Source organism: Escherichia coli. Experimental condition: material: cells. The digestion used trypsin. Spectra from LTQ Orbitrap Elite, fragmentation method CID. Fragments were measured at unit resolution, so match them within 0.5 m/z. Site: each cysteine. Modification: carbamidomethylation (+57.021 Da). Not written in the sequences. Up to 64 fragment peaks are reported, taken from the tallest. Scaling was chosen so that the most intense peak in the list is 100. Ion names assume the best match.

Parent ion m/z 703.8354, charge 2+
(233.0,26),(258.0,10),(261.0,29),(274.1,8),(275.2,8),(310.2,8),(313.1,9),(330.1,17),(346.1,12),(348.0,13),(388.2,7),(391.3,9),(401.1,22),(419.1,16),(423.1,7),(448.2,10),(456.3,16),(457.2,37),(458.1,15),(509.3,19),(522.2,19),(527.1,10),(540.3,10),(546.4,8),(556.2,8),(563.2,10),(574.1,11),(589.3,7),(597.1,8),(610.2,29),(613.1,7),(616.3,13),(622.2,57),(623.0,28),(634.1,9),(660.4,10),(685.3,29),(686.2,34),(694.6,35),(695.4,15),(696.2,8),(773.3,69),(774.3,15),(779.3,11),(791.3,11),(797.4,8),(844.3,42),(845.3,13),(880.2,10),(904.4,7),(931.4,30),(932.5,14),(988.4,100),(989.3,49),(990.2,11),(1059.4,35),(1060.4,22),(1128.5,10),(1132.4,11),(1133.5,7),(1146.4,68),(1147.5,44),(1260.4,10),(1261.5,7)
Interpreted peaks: 988.4 = y9; 773.3 = y6; 1146.4 = y11; 622.2 = y12^2; 989.3 = y9 iso1; 1147.5 = y11 iso1; 844.3 = y7; 457.2 = y8-H2O^2; 694.6 = precursor-H2O^2; 1059.4 = y10; 931.4 = y8; 610.2 = y5; 261.0 = b2; 233.0 = a2; 401.1 = b4-H2O; 1060.4 = y10 iso1; 509.3 = y4; 330.1 = b3-H2O; 419.1 = b4; 774.3 = y6 iso1; 932.5 = y8 iso1; 348.0 = b3; 845.3 = y7 iso1; 346.1 = y3; 779.3 = b8-H2O; 1132.4 = b11; 258.0 = y2-NH3; 448.2 = a5; 563.2 = b6; 1260.4 = b12; 634.1 = b7; 275.2 = y2; 797.4 = b8; 1261.5 = b12 iso1; 1133.5 = b11 iso1; 423.1 = y7^2
Putative IDs:
1) YPSAGSAYTYAQK [99%]
Modified residues: none
Chemical formula: C64H91N15O21
Calculated monoisotopic mass: 1405.6514 Da
Mass error: +3.4 ppm
Intensity explained: 73%
Bonds covered: 12 of 12
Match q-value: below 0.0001
Taxon: Escherichia coli
Residues the ladder does not order: none